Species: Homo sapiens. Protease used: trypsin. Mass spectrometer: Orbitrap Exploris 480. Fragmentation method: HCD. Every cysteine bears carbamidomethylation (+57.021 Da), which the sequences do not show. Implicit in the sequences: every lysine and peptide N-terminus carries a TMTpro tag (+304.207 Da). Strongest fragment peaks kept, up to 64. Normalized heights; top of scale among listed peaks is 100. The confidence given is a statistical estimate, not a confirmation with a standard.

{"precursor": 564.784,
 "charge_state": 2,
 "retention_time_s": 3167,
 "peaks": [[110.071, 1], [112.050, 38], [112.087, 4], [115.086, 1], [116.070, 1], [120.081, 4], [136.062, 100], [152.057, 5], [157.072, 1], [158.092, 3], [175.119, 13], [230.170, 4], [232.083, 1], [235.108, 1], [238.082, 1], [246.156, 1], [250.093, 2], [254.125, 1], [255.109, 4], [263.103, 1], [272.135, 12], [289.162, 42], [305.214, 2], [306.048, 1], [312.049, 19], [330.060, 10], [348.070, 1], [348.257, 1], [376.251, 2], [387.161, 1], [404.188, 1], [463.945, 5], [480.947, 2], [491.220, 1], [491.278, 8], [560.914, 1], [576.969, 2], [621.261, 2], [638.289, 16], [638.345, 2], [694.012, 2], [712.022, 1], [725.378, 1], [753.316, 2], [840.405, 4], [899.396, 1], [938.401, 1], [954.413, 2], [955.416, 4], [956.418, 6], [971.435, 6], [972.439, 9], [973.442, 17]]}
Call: ADFSDNR (0.99)
PTMs: only the fixed ones
Share of listed intensity explained: 32%
Cleavages seen: 6 of 6
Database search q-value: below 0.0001
Source protein: Beta-glucuronidase (GUSB, P08236)
Residues: 49-55
Taxon: Homo sapiens
Neutral mass: 1127.553 Da
Peak assignments: 175.119 = y1, 289.162 = y2, 404.188 = y3, 491.220 = y4, 638.289 = y5, 753.316 = y6, 376.251 = b1, 491.278 = b2, 638.345 = b3, 725.378 = b4, 840.405 = b5, 158.092 = y1-NH3, 272.135 = y2-NH3, 387.161 = y3-NH3, 621.261 = y5-NH3, 348.257 = a1, 112.087 = Imm-R-NH3, 120.081 = Imm-F, 305.214 = whole tag